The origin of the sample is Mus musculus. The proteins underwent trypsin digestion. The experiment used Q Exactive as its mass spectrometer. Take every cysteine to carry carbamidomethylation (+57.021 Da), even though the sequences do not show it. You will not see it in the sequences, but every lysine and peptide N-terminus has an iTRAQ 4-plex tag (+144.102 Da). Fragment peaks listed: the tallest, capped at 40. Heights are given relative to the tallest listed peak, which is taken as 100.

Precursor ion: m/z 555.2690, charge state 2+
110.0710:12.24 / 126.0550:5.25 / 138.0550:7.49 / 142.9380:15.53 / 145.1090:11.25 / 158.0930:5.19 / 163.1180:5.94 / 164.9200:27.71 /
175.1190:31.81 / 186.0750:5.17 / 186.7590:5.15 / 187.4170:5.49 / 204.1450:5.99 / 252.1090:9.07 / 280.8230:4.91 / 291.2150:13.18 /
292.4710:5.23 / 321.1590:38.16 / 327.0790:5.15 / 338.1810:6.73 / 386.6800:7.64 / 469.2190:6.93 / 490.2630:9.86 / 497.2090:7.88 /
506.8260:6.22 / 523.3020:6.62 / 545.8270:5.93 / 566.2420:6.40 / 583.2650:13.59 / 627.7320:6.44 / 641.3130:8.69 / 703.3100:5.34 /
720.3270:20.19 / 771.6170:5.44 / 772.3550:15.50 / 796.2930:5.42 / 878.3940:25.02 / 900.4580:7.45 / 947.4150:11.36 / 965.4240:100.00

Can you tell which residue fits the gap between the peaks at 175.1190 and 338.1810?
The difference is 163.0620, which corresponds to tyrosine (Y), residue mass 163.0633.

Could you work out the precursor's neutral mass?
1108.523 Da, from (m/z − 1.00728) × 2.

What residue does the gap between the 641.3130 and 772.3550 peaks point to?
The spacing comes out at 131.0420. That corresponds to methionine (M), residue mass 131.0405.

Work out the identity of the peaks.
m/z 175.12: y1
m/z 338.18: y2
m/z 469.22: y3
m/z 583.27: y4
m/z 720.33: y5
m/z 878.39: y7
m/z 641.31: b5
m/z 321.16: b5 2+
m/z 772.36: b6
m/z 386.68: b6 2+
m/z 158.09: y1-NH3
m/z 566.24: y4-NH3
m/z 204.15: a1
m/z 252.11: int HN
m/z 110.07: Imm-H
m/z 145.11: whole tag

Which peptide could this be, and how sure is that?
SGTHNMYR, 0.99

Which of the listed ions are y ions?
y1, y2, y3, y4, y5 and y7.